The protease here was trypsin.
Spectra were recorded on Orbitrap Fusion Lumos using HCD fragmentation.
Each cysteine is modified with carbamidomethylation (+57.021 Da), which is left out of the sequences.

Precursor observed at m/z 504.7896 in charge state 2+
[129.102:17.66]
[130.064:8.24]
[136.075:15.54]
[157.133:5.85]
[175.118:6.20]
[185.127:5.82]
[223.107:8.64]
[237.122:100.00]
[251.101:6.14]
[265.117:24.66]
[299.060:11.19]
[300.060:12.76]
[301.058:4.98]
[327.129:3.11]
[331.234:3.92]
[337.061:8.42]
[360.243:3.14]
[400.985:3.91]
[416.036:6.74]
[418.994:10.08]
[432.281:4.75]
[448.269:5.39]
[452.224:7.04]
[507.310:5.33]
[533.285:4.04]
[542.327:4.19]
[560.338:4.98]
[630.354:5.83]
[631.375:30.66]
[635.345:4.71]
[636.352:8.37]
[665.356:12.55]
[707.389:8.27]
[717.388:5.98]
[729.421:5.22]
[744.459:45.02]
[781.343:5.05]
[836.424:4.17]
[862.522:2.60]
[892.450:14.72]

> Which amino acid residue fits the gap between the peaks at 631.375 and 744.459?
Spacing 113.084 -> leucine or isoleucine (L/I), residue mass 113.084.

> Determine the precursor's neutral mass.
Taking the proton mass 1.00728 off the m/z and then multiplying by 2 gives 1007.565 Da.

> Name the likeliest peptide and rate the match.
TYLAQTLAK [firm]

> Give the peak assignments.
y3 (331.234), y4 (432.281), y5 (560.338), y6 (631.375), y7 (744.459), b2 (265.117), y1-H2O (129.102), y5-H2O (542.327), a2 (237.122), internal LA-CO (157.133), internal LA (185.127), imm. Y (136.075)

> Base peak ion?
At m/z 237.122: a2, corresponding to the first 2 residues (TY), charge 1+, minus CO.

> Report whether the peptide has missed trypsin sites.
Missed cleavages: none.